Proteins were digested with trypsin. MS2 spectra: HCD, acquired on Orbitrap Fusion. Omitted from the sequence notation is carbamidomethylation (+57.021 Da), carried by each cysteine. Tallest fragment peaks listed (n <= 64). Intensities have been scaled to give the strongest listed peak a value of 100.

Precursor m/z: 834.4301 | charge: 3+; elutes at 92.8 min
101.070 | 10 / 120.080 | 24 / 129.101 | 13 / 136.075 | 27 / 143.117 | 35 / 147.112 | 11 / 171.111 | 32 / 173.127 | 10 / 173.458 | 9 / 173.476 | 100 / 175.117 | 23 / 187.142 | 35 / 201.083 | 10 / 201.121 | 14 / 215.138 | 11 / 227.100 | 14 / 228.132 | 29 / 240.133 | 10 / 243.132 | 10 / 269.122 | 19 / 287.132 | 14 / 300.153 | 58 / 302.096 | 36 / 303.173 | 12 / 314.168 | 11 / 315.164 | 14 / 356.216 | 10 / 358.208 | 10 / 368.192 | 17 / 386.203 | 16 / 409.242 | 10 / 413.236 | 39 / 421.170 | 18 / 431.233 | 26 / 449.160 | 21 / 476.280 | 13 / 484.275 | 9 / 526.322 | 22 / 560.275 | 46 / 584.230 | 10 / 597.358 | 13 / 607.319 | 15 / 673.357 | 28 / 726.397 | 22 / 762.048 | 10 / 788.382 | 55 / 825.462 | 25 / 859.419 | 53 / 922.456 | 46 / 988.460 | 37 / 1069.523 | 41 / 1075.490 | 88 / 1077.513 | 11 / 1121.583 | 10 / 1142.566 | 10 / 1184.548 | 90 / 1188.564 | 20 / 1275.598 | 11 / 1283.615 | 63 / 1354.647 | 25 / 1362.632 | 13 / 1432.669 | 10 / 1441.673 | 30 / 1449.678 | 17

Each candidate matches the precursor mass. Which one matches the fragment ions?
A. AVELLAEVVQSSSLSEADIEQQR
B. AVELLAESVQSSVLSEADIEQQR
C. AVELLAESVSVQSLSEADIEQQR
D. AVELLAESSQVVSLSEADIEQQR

A, i.e. AVELLAEVVQSSSLSEADIEQQR. Series b and y, matched ions: 20 for A, 16 for B, 17 for C and 17 for D.

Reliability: 0.99
Peak annotations: 1075.490 = y9, 300.153 = b3, 788.382 = y6, 859.419 = y7, 560.275 = y4, 413.236 = b4, 988.460 = y8, 143.117 = a2, 171.111 = b2, 228.132 = internal VQ, 673.357 = y5, 431.233 = y3, 825.462 = b8, 175.117 = y1, 726.397 = b7, 526.322 = b5, 1188.564 = y10, 1449.678 = y13, 201.121 = internal SL, 315.164 = internal VQS, 597.358 = b6, 1362.632 = y12, 303.173 = y2, 314.168 = internal LAE, 215.138 = internal EL-CO, 1275.598 = y11, 173.127 = internal SL-CO, 201.083 = internal AE, 243.132 = internal EL, 356.216 = internal ELL, 101.070 = immonium Q